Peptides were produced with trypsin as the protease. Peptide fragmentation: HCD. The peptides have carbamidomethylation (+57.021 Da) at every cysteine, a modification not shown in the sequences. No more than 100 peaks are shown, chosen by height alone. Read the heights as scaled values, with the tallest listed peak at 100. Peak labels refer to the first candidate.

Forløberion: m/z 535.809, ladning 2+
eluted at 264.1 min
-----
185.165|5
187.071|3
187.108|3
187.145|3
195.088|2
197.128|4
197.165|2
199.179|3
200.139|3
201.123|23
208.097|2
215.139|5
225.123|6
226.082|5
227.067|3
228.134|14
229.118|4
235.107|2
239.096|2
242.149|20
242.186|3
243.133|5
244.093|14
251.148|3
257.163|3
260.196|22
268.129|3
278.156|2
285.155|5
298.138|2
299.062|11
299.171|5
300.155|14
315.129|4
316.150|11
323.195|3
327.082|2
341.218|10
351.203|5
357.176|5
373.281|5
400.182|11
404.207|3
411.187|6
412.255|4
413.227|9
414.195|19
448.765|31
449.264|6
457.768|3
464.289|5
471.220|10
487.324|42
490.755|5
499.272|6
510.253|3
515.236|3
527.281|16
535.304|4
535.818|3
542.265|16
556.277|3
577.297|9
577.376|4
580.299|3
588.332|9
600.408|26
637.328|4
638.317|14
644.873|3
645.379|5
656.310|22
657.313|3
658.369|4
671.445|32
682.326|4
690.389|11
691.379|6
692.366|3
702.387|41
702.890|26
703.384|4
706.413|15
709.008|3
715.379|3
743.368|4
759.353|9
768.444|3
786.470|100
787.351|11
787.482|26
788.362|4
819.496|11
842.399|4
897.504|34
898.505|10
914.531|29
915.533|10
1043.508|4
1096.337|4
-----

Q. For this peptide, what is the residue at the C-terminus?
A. Lysine, written K.

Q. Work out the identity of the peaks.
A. y2 +LK 260.20 | y3 +I 373.28 | y4 +N 487.32 | y5 +I 600.41 | y6 +A 671.45 | y7 +D 786.47 | y8 +Q 914.53 | y8^2 457.77 | b2 +(+43.01)-LQ 285.16 | b3 +D 400.18 | b4 +A 471.22 | y2-18 242.19 | y8-17 897.50 | y8-18^2 448.77 | b2-17 268.13 | a2 257.16 | internal AIN 299.17 | internal DAI 300.16 | internal QDA 315.13 | internal INI 341.22 | internal AINI 412.26 | internal DAIN 414.20 | y8-18^2 iso1 449.26 | y8-17 iso1 898.51 | y8 iso1 915.53

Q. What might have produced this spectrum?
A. (+43.01)-LQDAINILK
Est. probability: 90%

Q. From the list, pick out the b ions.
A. b2, b3 and b4.

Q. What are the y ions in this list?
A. y2, y3, y4, y5, y6, y7 and y8.

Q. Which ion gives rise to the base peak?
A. m/z 786.470 is y7: the last 7 residues (DAINILK), charge 1+.